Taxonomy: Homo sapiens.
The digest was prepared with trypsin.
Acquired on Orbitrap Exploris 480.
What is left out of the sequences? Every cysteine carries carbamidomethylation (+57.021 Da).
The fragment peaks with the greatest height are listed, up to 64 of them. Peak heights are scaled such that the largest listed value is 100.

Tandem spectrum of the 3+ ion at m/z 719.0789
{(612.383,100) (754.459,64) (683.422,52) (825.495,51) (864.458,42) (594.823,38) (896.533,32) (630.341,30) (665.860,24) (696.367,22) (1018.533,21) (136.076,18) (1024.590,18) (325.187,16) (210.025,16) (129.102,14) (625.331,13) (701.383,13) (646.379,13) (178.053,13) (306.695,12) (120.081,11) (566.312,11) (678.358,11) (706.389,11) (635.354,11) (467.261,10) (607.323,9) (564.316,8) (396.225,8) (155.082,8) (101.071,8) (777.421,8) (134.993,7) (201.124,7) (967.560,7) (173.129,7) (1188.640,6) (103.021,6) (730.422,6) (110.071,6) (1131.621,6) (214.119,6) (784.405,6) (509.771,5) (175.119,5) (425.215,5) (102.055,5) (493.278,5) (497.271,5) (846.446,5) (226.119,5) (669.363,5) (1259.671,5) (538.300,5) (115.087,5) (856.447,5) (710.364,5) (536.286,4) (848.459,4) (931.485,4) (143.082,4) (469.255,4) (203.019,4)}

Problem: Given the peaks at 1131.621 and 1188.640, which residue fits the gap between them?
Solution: Taking the difference yields 57.019, in agreement with glycine (G), residue mass 57.021.

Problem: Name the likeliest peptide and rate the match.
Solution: SLAGPAGAAPAPGLGAAAAAPGALVR
Confidence: 0.99
Runners-up: none

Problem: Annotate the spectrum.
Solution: 612.383 y6, 754.459 y8, 683.422 y7, 825.495 y9, 864.458 b11, 896.533 y10, 696.367 b9, 1018.533 b13, 1024.590 y12, 325.187 internal PGLG, 625.331 b8, 646.379 y15²⁺, 306.695 y6²⁺, 678.358 b9-H2O, 467.261 internal PGLGAA, 607.323 b8-H2O, 396.225 internal PGLGA, 155.082 internal GP, 201.124 b2, 967.560 y11, 173.129 a2, 1188.640 b15, 730.422 y17²⁺, 1131.621 b14, 214.119 internal AAA, 175.119 y1, 493.278 internal PAPGLG, 497.271 b6, 846.446 b11-H2O, 226.119 internal AGP, 1259.671 b16, 115.087 internal AA-CO, 536.286 b7-H2O, 143.082 internal AA

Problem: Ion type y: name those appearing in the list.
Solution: y1, y6, y7, y8, y9, y10, y11, y12, y15 and y17.